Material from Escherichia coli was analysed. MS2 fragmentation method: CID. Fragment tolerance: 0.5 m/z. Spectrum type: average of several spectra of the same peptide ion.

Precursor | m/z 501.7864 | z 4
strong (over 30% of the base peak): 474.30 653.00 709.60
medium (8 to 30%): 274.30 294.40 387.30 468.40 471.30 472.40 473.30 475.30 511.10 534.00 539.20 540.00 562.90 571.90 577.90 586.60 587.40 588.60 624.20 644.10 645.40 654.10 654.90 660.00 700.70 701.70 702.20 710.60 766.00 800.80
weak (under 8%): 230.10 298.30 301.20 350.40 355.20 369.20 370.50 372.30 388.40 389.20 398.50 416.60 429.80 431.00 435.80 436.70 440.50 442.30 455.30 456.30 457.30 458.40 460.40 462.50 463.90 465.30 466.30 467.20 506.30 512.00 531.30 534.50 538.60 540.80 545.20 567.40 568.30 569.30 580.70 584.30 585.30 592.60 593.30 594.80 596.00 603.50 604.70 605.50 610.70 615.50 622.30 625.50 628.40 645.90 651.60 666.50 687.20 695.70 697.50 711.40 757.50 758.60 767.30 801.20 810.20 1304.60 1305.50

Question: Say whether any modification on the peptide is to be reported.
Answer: Modifications to report: none.

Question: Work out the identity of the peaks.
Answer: 230.10: b2, 274.30: y2, 294.40: y5^2, 301.20: b3, 355.20: b4-NH3, 372.30: b4, 387.30: y3, 471.30: b5, 474.30: y4, 475.30: y4+i, 584.30: b6, 585.30: b6+i, 587.40: y5, 588.60: y5+i, 624.20: b12^2, 644.10: b13-H2O^2, 645.40: y12-H2O^2, 653.00: b13^2, 697.50: b7, 700.70: b14-H2O^2 or y6, 702.20: y13-H2O^2, 709.60: b14^2, 757.50: y7, 766.00: b15^2

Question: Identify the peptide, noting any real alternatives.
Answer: NDAAVLLVDHQAGLLSLVR 99%

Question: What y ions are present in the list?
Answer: y2, y3, y4, y5 and y7.

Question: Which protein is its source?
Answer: Probable hydrolase YcaC (ycaC, P21367), residues 11 to 29.